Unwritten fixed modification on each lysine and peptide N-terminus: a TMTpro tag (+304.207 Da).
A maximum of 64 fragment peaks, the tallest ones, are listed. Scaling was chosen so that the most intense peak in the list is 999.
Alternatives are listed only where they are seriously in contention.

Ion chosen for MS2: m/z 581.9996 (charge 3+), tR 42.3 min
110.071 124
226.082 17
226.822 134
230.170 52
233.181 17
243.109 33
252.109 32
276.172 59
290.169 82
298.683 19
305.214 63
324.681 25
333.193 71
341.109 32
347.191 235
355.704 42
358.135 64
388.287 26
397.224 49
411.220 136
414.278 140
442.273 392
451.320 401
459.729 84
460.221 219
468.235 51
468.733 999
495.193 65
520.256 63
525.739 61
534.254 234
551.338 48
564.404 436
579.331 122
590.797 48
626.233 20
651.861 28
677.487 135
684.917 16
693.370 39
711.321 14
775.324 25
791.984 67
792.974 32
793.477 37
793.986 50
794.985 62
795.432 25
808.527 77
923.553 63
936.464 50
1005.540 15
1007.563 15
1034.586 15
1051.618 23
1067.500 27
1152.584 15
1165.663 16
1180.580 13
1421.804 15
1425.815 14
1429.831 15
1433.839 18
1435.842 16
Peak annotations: 110.07 Imm-H, 243.11 int(NQ), 252.11 int(HN), 290.17 b2²⁺, 305.21 intact tag, 347.19 b3²⁺, 358.14 int(NQD), 411.22 b4²⁺, 414.28 a1, 442.27 b1, 451.32 y1, 459.73 b5-H2O²⁺, 460.22 b5-NH3²⁺, 468.73 b5²⁺, 495.19 int(HNQD), 525.74 b6-NH3²⁺, 534.25 b6²⁺, 551.34 a2, 564.40 y2, 579.33 b2, 590.80 b7²⁺, 651.86 y8²⁺, 677.49 y3, 693.37 b3, 808.53 y4, 923.55 y5, 936.46 b5, 1034.59 y6-NH3, 1051.62 y6, 1067.50 b6, 1152.58 a7, 1165.66 y7, 1180.58 b7
Candidate: HHNQDMIIK
Match confidence: 0.99
Chemical formula: C64[13C]14H128N18[15N]4O20S
Monoisotopic mass: 1742.9747 Da
Error: +1.3 ppm
Backbone bonds with an ion: 8 of 8
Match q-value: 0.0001
Order taken from the database: none

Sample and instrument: The digesting enzyme was trypsin. Analysis was carried out on Orbitrap Fusion Lumos.